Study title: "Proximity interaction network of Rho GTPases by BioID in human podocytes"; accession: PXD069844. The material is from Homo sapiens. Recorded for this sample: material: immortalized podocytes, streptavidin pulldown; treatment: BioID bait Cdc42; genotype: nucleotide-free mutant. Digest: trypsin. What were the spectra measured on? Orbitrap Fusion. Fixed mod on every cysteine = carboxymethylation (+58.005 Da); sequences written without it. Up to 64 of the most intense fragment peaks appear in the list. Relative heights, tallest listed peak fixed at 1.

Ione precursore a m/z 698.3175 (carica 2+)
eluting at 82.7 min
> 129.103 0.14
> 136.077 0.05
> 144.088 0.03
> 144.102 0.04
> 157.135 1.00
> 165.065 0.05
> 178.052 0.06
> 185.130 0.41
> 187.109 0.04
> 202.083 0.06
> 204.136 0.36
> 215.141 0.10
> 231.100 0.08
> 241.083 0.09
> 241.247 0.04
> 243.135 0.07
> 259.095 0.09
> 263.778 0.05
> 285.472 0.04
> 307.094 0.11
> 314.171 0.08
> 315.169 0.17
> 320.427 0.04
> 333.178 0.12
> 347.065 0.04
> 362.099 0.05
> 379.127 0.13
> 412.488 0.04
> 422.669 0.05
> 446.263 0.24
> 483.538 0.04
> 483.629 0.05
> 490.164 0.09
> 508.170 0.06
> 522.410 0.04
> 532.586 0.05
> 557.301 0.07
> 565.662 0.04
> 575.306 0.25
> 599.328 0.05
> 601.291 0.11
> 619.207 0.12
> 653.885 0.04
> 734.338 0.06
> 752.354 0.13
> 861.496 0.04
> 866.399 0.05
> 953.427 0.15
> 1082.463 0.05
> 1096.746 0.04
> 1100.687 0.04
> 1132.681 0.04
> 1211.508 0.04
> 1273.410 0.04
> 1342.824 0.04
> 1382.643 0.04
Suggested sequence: unidentified